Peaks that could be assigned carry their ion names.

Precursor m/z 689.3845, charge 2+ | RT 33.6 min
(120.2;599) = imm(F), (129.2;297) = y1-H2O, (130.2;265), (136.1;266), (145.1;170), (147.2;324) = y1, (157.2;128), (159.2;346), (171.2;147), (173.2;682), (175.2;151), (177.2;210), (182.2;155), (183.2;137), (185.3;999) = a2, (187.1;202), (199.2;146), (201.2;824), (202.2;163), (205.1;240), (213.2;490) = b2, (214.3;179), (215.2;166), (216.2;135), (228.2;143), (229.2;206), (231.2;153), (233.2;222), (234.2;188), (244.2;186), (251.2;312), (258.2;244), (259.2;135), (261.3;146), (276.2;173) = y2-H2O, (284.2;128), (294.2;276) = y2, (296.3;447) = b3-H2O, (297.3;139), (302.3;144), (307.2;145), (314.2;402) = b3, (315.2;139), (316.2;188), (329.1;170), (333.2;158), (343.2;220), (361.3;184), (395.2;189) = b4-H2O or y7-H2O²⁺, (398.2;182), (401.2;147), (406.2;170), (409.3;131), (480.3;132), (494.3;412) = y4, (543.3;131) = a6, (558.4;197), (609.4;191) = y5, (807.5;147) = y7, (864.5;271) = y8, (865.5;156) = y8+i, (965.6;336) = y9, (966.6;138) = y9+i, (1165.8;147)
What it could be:
1) IVTVTGPTN(deam)SIFK (0.98)
Mods: deamidation on N9
Theoretical neutral mass: 1376.7551 Da
Precursor error: -0.5 ppm
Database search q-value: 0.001
From protein: Poly(RC)-binding protein 4 isoform X1 (LOC408372, A0A7M7IIY9)
Organism: Apis mellifera
Residues the ladder does not order: I1-V2, P7-T8, S10-I11

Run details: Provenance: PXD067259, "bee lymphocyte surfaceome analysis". The origin of the sample is Apis mellifera. Proteins were digested with trypsin. Spectra from Orbitrap Exploris 240, fragmentation method HCD. MS2 resolution: low (0.5 m/z tolerance).